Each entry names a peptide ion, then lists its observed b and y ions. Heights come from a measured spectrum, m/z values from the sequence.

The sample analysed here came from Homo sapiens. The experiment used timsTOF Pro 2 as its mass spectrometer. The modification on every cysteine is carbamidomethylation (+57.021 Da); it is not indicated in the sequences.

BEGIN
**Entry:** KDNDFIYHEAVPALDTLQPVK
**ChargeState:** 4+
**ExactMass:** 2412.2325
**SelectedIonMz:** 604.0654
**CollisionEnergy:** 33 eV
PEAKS
343.2340[99.12] (y3);471.2926[30.25] (y4);517.2405[44.60] (b8^2);541.3162[66.46] (y10^2);581.7618[15.56] (b9^2);584.3766[59.28] (y5);617.2804[63.77] (b10^2);666.8146[100.00] (b11^2);685.4243[27.25] (y6);715.3409[47.90] (b12^2)
733.3515[16.47] (b6);750.8595[52.69] (b13^2);800.4512[44.31] (y7);807.4016[15.27] (b14^2);864.9150[11.08] (b15^2);896.4149[34.42] (b7);913.5353[29.93] (y8);915.4388[38.33] (b16^2);1081.6252[20.96] (y10);1162.5164[25.76] (b9)
1233.5535[31.74] (b10)
END

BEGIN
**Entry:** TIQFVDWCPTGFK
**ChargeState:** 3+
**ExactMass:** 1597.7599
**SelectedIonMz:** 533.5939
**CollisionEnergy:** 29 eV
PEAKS
294.1812[37.65] (y2);343.1976[79.59] (b3);452.2504[57.32] (y4);490.2660[33.33] (b4);549.3031[100.00] (y5);589.3344[50.54] (b5);704.3614[27.95] (b6);709.3338[50.88] (y6);895.4131[52.34] (y7);1109.5084[47.31] (y9)
END

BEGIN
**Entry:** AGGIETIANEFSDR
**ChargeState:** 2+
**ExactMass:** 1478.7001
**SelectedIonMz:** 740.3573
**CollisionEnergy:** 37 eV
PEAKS
299.1714[25.29] (b4);377.1779[50.88] (y3);428.2140[83.35] (b5);524.2463[47.41] (y4);529.2617[63.23] (b6);642.3457[21.26] (b7);653.2889[74.71] (y5);767.3318[83.64] (y6);838.3690[100.00] (y7);951.4531[67.24] (y8)
1052.5007[43.38] (y9);1103.5367[40.53] (b11);1181.5433[51.71] (y10);1294.6273[18.68] (y11)
END

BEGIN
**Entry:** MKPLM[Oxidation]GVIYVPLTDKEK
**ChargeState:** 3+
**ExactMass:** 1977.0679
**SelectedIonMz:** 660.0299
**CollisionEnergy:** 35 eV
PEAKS
260.1423[18.35] (y4^2);260.1427[18.77] (b2);387.2061[3.00] (b7^2);404.2504[16.85] (y3);415.7346[12.99] (y7^2);443.7481[19.10] (b8^2);465.2687[21.57] (y8^2);519.2773[23.82] (y4);525.2797[15.03] (b9^2);546.8004[20.28] (y9^2)
574.8140[19.10] (b10^2);603.3425[6.76] (y10^2);617.3149[8.91] (b5);620.3250[28.98] (y5);674.3364[9.77] (b6);730.4062[16.20] (b13^2);733.4091[31.45] (y6);773.4048[15.56] (b7);811.4471[15.99] (y14^2);830.4618[100.00] (y7)
859.9735[41.75] (y15^2);886.4889[15.23] (b8);929.5302[9.33] (y8);1049.5522[17.27] (b9);1092.5935[9.55] (y9);1148.6206[4.18] (b10);1205.6776[8.69] (y10);1361.7675[7.08] (y12)
END

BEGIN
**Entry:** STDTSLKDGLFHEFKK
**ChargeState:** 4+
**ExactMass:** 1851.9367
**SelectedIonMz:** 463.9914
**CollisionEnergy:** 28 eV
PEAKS
344.6925[50.15] (y5^2);422.2762[8.14] (y3);551.3188[54.93] (y4);624.8404[100.00] (y10^2);688.3777[18.64] (y5);724.8984[50.83] (y12^2);775.4223[47.46] (y13^2);835.4461[51.51] (y6);948.5302[24.40] (y7);1005.5516[35.25] (y8)
1120.5786[34.23] (y9)
END

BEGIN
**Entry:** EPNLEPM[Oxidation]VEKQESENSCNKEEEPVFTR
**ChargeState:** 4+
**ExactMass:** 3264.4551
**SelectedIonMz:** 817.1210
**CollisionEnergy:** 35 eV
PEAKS
310.1818[100.00] (y5^2);423.2350[76.71] (y3);454.2296[86.62] (b4);522.3035[40.60] (y4);567.7931[16.83] (y9^2);583.2722[74.76] (b5);592.2868[76.71] (b10^2);619.3562[90.58] (y5);748.3988[64.36] (y6);805.3674[30.20] (y13^2)
877.4414[56.93] (y7);977.9260[54.93] (y16^2);1006.4840[36.65] (y8);1041.9553[73.78] (y17^2);1134.5790[60.89] (y9)
END

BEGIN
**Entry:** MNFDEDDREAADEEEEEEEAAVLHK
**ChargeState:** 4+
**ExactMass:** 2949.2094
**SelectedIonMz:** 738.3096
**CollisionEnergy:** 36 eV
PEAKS
246.0907[75.15] (b2);496.3242[100.00] (y4);567.3613[23.35] (y5);638.3984[50.78] (y6);767.4410[36.55] (y7);1025.5262[38.06] (y9);1152.4263[76.12] (b9);1154.5688[39.60] (y10);1294.5005[44.68] (b11)
END